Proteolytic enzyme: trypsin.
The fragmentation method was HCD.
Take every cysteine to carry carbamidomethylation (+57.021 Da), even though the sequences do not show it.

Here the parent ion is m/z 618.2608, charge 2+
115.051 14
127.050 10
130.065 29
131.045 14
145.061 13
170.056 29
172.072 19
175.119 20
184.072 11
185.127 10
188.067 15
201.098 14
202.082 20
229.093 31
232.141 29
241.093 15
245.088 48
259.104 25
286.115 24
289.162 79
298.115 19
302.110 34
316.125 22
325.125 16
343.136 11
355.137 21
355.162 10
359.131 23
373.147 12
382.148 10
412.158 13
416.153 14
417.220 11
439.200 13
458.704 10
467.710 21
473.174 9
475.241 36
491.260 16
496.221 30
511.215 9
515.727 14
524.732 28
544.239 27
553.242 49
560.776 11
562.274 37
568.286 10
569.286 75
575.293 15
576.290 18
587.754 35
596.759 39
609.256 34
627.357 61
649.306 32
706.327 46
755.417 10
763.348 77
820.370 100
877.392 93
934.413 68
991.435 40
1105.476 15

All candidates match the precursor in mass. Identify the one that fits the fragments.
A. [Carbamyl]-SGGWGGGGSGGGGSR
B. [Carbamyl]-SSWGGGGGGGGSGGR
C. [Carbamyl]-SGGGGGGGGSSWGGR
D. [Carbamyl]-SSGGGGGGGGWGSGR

C, i.e. [Carbamyl]-SGGGGGGGGSSWGGR.

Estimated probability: 0.99
Matched peaks: 175.119 (y1), 232.141 (y2), 289.162 (y3), 475.241 (y4), 562.274 (y5), 649.306 (y6), 706.327 (y7), 763.348 (y8), 820.370 (y9), 877.392 (y10), 439.200 (y10^2), 934.413 (y11), 467.710 (y11^2), 991.435 (y12), 496.221 (y12^2), 524.732 (y13^2), 1105.476 (y14), 553.242 (y14^2), 131.045 (b1), 188.067 (b2), 245.088 (b3), 302.110 (b4), 359.131 (b5), 416.153 (b6), 473.174 (b7), 458.704 (y11-H2O^2), 515.727 (y13-H2O^2), 544.239 (y14-H2O^2), 170.056 (b2-H2O), 609.256 (precursor-H2O^2), 115.051 (internal GG), 127.050 (internal GS-H2O), 145.061 (internal GS), 172.072 (internal GGG), 184.072 (internal GGS-H2O), 202.082 (internal GGS), 229.093 (internal GGGG), 259.104 (internal GGGS)